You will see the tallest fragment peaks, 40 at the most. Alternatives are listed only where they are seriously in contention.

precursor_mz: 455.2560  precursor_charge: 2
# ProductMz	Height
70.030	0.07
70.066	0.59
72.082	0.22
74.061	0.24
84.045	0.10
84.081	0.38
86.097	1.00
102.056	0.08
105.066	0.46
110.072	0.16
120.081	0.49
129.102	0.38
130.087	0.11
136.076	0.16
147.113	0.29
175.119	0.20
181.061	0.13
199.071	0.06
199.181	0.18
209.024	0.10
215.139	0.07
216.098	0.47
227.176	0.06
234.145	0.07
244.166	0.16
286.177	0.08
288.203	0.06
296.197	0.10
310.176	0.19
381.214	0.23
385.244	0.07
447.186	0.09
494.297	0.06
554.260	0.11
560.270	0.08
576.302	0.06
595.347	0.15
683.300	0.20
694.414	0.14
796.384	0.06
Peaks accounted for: 147.113 y1; 310.176 y2; 381.214 y3; 494.297 y4; 595.347 y5; 694.414 y6; 216.098 b2; 129.102 y1-18; 130.087 y1-17; 199.071 b2-17; 286.177 int TIA; 385.244 int VTIA; 72.082 immonium V; 74.061 immonium T; 84.045 immonium Q-17; 84.081 immonium K-17; 86.097 immonium L/I; 136.076 immonium Y
Candidate peptides:
- SQVTIAYK [0.99]
Modifications: none
Chemical formula: C41H68N10O13
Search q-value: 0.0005
Precursor neutral mass: 908.497 Da
Order not fixed by the main ion series: S1-Q2

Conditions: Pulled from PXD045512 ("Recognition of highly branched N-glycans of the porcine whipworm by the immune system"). Sample from Trichuris suis. The digestion used trypsin. What were the spectra measured on? Q Exactive.